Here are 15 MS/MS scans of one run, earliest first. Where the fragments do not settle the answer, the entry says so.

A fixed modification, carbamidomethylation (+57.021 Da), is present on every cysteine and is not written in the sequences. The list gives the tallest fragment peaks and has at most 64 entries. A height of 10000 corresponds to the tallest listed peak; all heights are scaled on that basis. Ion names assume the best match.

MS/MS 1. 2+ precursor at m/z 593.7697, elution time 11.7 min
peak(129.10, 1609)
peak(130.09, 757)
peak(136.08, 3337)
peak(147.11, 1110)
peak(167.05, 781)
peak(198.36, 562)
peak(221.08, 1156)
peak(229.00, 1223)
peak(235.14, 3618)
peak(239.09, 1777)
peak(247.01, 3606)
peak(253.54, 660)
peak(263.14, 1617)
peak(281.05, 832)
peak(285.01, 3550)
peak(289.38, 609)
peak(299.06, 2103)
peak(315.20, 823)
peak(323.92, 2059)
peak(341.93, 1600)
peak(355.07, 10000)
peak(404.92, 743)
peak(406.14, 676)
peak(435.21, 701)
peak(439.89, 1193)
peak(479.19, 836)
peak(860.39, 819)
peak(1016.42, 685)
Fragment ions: none made
Possible sequences: unknown

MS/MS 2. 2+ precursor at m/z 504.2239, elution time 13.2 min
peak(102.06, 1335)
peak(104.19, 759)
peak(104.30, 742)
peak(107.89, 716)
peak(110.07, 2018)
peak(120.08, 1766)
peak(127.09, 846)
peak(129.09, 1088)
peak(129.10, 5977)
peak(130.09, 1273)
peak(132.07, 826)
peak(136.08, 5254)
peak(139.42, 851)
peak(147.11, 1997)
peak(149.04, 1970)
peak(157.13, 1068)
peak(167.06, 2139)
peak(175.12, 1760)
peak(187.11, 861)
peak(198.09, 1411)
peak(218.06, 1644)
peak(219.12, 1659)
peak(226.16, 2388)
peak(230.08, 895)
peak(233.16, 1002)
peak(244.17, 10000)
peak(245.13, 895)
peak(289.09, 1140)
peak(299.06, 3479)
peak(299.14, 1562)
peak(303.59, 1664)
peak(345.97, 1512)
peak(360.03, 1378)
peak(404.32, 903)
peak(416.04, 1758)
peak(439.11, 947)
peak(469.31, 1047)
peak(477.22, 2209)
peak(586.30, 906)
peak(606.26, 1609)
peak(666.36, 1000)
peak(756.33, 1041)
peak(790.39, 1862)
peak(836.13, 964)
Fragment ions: y1 +R 175.12; y4 +GMN 477.22; y5 +E 606.26; y7 +AL 790.39; b2 +GC 218.06; b3 +A 289.09; immonium E 102.06
Possible sequences:
1. GCALEGMNR | 0.85
2. something unlisted | 0.15

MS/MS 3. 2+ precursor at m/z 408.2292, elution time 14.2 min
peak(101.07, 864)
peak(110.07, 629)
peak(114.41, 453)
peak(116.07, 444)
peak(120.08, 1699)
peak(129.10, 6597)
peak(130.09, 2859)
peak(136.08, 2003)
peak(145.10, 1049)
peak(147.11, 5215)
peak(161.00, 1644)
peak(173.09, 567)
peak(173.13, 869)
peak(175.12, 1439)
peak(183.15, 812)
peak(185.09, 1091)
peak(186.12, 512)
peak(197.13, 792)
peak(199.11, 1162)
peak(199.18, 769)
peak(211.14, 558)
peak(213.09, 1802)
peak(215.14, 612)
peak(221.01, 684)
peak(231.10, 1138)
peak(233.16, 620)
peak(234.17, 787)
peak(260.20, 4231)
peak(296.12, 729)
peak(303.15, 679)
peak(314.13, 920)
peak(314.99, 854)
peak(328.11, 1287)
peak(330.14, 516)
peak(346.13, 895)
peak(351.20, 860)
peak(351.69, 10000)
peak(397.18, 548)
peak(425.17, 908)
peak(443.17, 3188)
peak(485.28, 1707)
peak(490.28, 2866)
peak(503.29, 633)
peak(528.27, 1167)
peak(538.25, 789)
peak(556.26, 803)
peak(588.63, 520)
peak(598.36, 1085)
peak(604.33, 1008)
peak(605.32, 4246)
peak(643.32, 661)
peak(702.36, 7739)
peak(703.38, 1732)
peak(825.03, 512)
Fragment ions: y1 +K 147.11; y2 +L 260.20; y4 +TE 490.28; y5 +D 605.32; y6 +P 702.36; y6++ 351.69; b2 +IP 211.14; b5 +DTE 556.26; y1-H2O 129.10; y1-NH3 130.09; b5-H2O 538.25; a2 183.15; a5 528.27; int(PD-CO) 185.09; int(PD) 213.09; int(TE) 231.10; int(PDT-H2O) 296.12; int(PDT) 314.13; int(DTE-H2O) 328.11; int(DTE) 346.13; int(PDTE) 443.17
Possible sequences:
1. IPDTELK | 0.75
2. something unlisted | 0.25

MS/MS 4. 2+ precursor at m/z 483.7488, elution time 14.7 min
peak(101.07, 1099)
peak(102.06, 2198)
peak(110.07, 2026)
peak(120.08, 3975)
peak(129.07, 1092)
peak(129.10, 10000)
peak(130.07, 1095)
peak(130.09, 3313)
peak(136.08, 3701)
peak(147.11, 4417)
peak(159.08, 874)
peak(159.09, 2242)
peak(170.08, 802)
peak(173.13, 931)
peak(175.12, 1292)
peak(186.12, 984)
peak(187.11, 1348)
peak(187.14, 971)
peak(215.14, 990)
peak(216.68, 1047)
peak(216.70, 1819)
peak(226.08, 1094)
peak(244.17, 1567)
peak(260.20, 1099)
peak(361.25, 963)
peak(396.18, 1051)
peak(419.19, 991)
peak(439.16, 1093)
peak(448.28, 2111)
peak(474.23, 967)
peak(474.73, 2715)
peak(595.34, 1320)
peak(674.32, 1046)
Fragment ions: y1 +K 147.11; y2 +L 260.20; y3 +T 361.25; y4 +S 448.28; y5 +F 595.34; y1-H2O 129.10; y1-NH3 130.09; b2-NH3 226.08; a1 101.07; immonium E 102.06; immonium F 120.08
Possible sequences:
1. QNEFSTLK | 0.95

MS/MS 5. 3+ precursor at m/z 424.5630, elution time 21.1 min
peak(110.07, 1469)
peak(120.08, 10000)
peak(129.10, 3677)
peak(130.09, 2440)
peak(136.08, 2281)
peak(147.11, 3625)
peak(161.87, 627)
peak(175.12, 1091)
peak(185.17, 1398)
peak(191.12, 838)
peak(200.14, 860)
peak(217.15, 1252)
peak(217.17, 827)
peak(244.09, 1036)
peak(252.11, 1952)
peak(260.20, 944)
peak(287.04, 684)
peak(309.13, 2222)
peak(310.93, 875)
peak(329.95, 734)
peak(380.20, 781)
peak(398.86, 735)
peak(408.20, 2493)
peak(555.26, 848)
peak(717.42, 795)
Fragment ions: y1 +K 147.11; y2 +I 260.20; y6 717.42; b2 +NH 252.11; b3 +G 309.13; b4 +V 408.20; b5 +F 555.26; y1-H2O 129.10; y1-NH3 130.09; a4 380.20; int(DQ) 244.09; immonium H 110.07; immonium F 120.08
Possible sequences:
1. NHGVFTDQIIK | 0.95

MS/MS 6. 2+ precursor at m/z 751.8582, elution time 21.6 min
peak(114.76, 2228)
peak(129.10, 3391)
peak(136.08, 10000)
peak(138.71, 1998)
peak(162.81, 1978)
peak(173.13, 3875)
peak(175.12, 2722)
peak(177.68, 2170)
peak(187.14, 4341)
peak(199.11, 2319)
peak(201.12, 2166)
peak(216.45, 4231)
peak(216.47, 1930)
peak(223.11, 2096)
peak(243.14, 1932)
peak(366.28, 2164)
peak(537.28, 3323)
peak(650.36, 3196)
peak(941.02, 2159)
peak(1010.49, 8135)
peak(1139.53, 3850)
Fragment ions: y1 +R 175.12; y5 537.28; y6 +I 650.36; y10 1010.49; y11 +E 1139.53; b2 +IS 201.12; a2 173.13; int(EI) 243.14; immonium Y 136.08
Possible sequences:
1. ISYEGSSEIGAYAR | 0.90

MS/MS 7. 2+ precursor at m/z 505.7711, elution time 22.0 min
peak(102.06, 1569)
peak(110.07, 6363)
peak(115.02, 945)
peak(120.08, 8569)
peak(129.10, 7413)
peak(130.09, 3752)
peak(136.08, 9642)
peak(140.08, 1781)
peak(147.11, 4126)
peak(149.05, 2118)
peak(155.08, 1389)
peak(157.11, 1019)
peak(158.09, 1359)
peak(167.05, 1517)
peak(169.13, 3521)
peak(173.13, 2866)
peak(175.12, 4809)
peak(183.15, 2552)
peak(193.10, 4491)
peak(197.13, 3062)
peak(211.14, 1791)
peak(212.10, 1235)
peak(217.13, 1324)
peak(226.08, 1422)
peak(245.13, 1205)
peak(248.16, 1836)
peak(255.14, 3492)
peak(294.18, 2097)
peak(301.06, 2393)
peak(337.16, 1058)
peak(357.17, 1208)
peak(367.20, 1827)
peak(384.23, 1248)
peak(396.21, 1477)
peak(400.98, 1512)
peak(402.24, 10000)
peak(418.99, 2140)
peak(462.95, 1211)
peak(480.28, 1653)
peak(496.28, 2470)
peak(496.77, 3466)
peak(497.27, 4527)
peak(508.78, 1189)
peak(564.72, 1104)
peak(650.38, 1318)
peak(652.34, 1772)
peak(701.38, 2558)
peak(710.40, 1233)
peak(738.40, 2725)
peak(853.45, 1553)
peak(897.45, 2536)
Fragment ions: y1 +K 147.11; y3 +GY 367.20; y4 +L 480.28; y6 +GI 650.38; y8 +SC 897.45; b7 701.38; y1-H2O 129.10; y1-NH3 130.09; a2 173.13; parent-H2O++ 496.77; immonium Y 136.08
Possible sequences:
1. ISCGILGYK | 0.90

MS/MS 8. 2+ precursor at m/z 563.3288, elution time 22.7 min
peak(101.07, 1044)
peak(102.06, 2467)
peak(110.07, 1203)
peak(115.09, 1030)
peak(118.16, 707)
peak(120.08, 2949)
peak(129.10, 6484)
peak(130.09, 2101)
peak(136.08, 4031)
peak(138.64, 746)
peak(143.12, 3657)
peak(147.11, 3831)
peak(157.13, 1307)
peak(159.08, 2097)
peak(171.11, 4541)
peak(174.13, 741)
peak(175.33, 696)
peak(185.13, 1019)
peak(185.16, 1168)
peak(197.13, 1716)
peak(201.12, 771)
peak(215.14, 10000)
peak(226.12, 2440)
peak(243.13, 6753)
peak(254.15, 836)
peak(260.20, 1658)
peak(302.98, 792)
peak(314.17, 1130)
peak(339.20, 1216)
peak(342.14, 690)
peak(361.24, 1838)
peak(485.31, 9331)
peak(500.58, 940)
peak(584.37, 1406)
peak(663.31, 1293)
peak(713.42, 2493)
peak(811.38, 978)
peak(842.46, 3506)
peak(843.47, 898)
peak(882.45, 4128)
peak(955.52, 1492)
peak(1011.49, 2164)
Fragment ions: y1 +K 147.11; y2 +I 260.20; y4 +PQ 485.31; y5 +V 584.37; y6 +E 713.42; y7 +E 842.46; b2 +VA 171.11; y1-H2O 129.10; y1-NH3 130.09; a2 143.12; int(AIE) 314.17; int(PQI) 339.20; immonium Q 101.07; immonium E 102.06
Possible sequences:
1. VAIEEVPQIK | 0.99

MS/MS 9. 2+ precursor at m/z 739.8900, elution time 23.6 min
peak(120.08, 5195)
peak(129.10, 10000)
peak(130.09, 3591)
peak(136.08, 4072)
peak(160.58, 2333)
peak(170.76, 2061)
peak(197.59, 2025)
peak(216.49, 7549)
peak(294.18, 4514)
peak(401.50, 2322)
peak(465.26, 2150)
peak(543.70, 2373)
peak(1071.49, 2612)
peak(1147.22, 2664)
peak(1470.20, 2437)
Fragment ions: y2 +FK 294.18; y1-H2O 129.10; y1-NH3 130.09; immonium F 120.08
Possible sequences:
1. KEESEQILVEFK | 0.60
2. something unlisted | 0.40

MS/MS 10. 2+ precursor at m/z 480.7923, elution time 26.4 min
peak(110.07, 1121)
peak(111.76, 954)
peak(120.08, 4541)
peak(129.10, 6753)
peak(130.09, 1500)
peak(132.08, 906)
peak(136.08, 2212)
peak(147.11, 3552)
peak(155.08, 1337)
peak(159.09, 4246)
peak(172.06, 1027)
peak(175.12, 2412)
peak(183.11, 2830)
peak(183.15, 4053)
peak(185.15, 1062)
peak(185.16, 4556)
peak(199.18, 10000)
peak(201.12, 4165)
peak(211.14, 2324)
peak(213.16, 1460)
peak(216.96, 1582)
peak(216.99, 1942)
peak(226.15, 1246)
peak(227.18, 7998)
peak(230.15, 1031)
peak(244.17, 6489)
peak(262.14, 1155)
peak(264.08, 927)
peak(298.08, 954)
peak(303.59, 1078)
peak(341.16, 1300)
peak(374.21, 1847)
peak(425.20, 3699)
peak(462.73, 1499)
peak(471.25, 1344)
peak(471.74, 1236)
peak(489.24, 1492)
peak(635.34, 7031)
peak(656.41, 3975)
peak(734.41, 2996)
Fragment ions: y1 +K 147.11; y2 +D 262.14; y3 +Y 425.20; y5 +PI 635.34; y6 +V 734.41; b2 +IL 227.18; y1-H2O 129.10; y1-NH3 130.09; a2 199.18; int(PIY) 374.21; int(PIYD) 489.24; immonium Y 136.08
Possible sequences:
1. ILVPIYDK | 0.85
2. something unlisted | 0.15

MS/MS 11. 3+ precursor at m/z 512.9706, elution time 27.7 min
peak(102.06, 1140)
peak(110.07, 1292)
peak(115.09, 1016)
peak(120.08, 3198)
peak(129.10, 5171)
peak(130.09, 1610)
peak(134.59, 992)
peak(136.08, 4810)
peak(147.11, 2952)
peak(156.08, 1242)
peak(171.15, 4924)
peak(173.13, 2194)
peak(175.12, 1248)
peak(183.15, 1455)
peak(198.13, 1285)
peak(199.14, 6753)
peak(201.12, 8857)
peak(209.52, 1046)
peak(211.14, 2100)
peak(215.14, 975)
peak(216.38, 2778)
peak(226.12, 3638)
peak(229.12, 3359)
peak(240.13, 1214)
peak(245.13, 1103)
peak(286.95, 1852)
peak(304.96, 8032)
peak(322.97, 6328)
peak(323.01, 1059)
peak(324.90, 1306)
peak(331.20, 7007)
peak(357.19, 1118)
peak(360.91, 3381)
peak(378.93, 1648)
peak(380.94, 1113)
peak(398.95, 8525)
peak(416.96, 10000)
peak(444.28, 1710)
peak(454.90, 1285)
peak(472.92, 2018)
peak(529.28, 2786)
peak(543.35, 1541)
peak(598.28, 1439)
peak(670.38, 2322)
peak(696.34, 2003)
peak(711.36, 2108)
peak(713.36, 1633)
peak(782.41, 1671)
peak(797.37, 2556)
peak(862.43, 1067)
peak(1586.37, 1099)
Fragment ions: y1 +K 147.11; y3 +PS 331.20; y4 +L 444.28; y5 +V 543.35; b5 598.28; b6 +L 711.36; b7 +A 782.41; y1-H2O 129.10; y1-NH3 130.09; b2-H2O 240.13; immonium E 102.06
Possible sequences:
1. KEQPDLALVVLPSK | 0.90

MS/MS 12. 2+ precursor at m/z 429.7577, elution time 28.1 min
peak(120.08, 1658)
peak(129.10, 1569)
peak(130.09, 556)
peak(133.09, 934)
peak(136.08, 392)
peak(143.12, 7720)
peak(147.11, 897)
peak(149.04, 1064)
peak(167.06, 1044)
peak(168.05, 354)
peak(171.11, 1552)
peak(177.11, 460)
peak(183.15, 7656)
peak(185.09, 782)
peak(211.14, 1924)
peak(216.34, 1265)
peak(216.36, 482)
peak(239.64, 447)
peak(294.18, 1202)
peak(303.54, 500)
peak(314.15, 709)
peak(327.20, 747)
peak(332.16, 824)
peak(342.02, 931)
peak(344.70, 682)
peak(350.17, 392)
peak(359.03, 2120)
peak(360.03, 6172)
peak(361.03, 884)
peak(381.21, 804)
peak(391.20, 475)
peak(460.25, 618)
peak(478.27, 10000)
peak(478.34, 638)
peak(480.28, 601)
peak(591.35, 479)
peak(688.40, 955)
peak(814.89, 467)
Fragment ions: y1 +K 147.11; y2 +F 294.18; y3 +S 381.21; y4 +P 478.27; y4++ 239.64; y5 +I 591.35; y6 +P 688.40; y6++ 344.70; b2 +GL 171.11; y1-H2O 129.10; y1-NH3 130.09; y4-H2O 460.25; a2 143.12; int(LP-CO) 183.15; int(PS) 185.09; int(LP) 211.14; int(PSF-H2O) 314.15; int(PSF) 332.16; immonium F 120.08
Possible sequences:
1. GLPIPSFK | 0.95

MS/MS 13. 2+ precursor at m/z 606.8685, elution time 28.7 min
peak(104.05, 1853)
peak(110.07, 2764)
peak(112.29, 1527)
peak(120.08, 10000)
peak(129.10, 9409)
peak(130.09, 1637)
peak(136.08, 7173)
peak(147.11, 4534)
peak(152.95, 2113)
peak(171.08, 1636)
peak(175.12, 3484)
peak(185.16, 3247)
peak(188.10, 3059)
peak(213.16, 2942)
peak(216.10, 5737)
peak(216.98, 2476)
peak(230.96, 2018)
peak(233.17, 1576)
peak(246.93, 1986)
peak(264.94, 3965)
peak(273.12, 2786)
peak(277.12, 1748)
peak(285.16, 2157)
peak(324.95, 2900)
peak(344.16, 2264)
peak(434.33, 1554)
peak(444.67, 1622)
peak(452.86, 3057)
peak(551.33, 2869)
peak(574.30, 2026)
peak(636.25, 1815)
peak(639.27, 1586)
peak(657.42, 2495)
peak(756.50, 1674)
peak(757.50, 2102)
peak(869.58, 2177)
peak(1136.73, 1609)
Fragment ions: y1 +K 147.11; y7 657.42; y8 +V 756.50; y9 +I 869.58; b2 +NT 216.10; b3 +G 273.12; b4 +A 344.16; y1-H2O 129.10; y1-NH3 130.09; a2 188.10; int(LGGG) 285.16
Possible sequences:
1. NTGAIVLGGGLIK | 0.95

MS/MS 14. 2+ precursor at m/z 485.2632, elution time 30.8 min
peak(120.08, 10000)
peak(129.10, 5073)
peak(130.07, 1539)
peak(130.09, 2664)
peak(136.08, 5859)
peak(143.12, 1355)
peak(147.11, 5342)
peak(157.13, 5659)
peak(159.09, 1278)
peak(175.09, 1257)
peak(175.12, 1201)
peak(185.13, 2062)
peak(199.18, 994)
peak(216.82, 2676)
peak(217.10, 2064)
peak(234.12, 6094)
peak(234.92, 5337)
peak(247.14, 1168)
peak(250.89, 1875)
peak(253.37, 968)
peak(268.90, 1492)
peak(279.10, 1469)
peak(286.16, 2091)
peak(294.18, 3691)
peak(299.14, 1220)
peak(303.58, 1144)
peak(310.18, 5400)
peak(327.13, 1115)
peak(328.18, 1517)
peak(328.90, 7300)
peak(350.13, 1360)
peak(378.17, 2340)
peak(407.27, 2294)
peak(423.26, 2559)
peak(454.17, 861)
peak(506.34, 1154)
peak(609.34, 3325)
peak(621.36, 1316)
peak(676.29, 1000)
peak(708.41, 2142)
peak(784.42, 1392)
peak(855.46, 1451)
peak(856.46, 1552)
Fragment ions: y1 +K 147.11; y2 +Y 310.18; y3 +L 423.26; y4 +W 609.34; y5 +V 708.41; y1-H2O 129.10; y1-NH3 130.09; a2 234.12; int(FV) 247.14; int(VW) 286.16; immonium F 120.08; immonium Y 136.08; immonium W 159.09
Possible sequences:
1. NFVWLYK | 0.95

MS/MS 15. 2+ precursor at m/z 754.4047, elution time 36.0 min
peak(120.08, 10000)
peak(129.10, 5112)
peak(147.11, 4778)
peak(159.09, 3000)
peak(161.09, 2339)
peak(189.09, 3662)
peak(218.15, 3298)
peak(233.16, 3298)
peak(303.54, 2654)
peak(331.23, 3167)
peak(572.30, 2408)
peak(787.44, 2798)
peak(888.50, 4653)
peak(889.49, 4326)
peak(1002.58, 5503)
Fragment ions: y1 +K 147.11; y2 +A 218.15; y3 +L 331.23; y7 787.44; y8 +T 888.50; b2 +ST 189.09; y1-H2O 129.10; a2 161.09; immonium F 120.08
Possible sequences:
1. STGNFLTIDEVLAK | 0.90

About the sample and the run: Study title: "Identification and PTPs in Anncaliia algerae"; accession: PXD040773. Sampled organism(s): Anncaliia algerae. Spores germinated 2 h at 20 °C; polar tubes sonicated and purified by centrifugation; proteins extracted (total SDS/DTT, SDS, or sequential SDS then DTT), trypsin digested; nano-LC C18, Q Exactive HF-X, data-dependent acquisition, Mascot search. Sample conditions: material: purified polar tubes from germinated spores; extract: total extract: 2.5% SDS with 100 mM DTT. Digestion protease: trypsin. Fragmentation was carried out by HCD.